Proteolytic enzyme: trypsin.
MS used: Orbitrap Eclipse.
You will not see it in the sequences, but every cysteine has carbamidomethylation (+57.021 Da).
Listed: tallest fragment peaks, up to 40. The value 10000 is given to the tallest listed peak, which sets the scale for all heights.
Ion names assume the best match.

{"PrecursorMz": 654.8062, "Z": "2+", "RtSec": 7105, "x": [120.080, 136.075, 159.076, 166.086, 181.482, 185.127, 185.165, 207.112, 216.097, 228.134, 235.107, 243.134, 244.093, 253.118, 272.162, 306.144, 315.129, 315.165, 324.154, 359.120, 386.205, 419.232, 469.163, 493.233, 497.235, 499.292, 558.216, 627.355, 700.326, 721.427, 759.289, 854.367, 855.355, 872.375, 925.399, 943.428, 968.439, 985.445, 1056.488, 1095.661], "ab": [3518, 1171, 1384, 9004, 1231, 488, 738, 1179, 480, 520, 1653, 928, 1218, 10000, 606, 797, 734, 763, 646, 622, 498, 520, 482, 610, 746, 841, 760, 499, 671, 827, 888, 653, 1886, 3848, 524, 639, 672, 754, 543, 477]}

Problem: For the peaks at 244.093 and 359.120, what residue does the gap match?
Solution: The gap equals 115.027 and corresponds to aspartate (D), which has a residue mass of 115.027.

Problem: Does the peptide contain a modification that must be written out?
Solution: No, none.

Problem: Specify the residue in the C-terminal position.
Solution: Phenylalanine, i.e. F.

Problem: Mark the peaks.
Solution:
Imm-F	120.080
AS internal	159.076
y1	166.086
LA internal	185.127
a3	216.097
NI internal	228.134
y2-18	235.107
b3	244.093
y2	253.118
LAS internal	272.162
y3-18	306.144
ADQ internal	315.129
SNI internal	315.165
y3	324.154
b4	359.120
ASNI internal	386.205
y4-18	419.232
b5-18	469.163
b6	558.216
b8	759.289
b9-18	854.367
b9-17	855.355
b9	872.375
b10-17	968.439
b10	985.445
b11	1056.488

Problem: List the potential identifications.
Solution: GDADQASNILASF (almost certain, 99%)

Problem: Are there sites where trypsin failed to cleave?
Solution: Zero missed sites.

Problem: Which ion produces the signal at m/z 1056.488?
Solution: m/z: 1056.488 | Ion: b11 | Description: the first 11 residues (GDADQASNILA), charge 1+

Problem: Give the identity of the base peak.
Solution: That peak, m/z 253.118, is y2: the last 2 residues (SF), charge 1+.